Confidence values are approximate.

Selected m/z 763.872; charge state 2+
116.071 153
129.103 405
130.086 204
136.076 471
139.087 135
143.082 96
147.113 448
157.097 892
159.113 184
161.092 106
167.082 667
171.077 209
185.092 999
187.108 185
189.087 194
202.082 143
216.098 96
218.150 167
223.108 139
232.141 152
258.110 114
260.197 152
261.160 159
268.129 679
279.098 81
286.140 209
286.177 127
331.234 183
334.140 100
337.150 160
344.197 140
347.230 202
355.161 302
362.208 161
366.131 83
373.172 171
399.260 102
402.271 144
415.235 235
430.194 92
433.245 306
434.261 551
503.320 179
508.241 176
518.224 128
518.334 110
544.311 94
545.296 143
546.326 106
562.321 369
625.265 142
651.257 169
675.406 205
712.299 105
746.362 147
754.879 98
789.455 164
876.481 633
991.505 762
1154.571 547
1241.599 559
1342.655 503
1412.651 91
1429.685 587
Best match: PSTSYDSNLQSSLK [0.99]
Modifications: none; Molecular formula: C64H103N17O26; Matched intensity: 75%; Bonds covered: 13 of 13; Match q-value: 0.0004; Observed mass: 1525.729 Da; Stretches of unproven order: none
Peak annotations:
147.113  y_1
260.197  y_2
347.230  y_3
434.261  y_4
562.321  y_5
675.406  y_6
789.455  y_7
876.481  y_8
991.505  y_9
1154.571  y_10
1241.599  y_11
1342.655  y_12
1429.685  y_13
185.092  b_2
286.140  b_3
373.172  b_4
651.257  b_6
129.103  y_1-H2O
130.086  y_1-NH3
544.311  y_5-H2O
545.296  y_5-NH3
1412.651  y_13-NH3
167.082  b_2-H2O
268.129  b_3-H2O
355.161  b_4-H2O
518.224  b_5-H2O
157.097  a_2
161.092  int ST-CO
171.077  int ST-H2O
189.087  int ST
202.082  int SN
216.098  int QS
279.098  int YD
366.131  int SYD
430.194  int DSNL
136.076  imm. Y

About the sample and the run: The peptides result from digestion with trypsin. MS/MS fragmentation: HCD.